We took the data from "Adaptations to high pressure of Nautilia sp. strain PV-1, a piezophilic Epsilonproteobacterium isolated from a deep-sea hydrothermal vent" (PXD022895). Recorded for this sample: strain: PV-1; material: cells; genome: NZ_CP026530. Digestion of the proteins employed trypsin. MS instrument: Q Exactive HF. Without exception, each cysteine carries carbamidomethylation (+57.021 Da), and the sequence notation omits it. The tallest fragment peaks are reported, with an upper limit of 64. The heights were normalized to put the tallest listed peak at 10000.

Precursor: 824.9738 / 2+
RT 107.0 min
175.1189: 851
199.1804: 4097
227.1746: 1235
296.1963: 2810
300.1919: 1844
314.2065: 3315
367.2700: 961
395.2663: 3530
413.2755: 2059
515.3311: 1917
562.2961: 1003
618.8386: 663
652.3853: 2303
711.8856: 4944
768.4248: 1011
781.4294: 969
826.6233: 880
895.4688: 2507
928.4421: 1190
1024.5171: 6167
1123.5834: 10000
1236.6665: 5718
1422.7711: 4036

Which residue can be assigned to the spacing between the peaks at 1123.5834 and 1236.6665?
The spacing of 113.0831 matches leucine or isoleucine (L/I), whose residue mass is 113.0841.

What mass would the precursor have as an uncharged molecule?
1647.933 Da, i.e. (m/z − 1.00728) × 2.

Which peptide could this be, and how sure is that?
IISVIVENEHGVLAR [0.99]

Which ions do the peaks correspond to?
175.1189 y1, 515.3311 y5, 652.3853 y6, 781.4294 y7, 895.4688 y8, 1024.5171 y9, 1123.5834 y10, 562.2961 y10++, 1236.6665 y11, 618.8386 y11++, 1422.7711 y13, 711.8856 y13++, 768.4248 y14++, 227.1746 b2, 314.2065 b3, 413.2755 b4, 296.1963 b3-H2O, 395.2663 b4-H2O, 199.1804 a2, 300.1919 int. ISV

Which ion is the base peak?
The peak at m/z 1123.5834 comes from y10, that is, the last 10 residues (VENEHGVLAR), charge 1+.

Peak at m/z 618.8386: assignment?
The peak at m/z 618.8386 belongs to y11++, i.e. the last 11 residues (IVENEHGVLAR), charge 2+.

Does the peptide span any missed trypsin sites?
It has none.

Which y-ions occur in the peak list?
y1, y5, y6, y7, y8, y9, y10, y11, y13 and y14.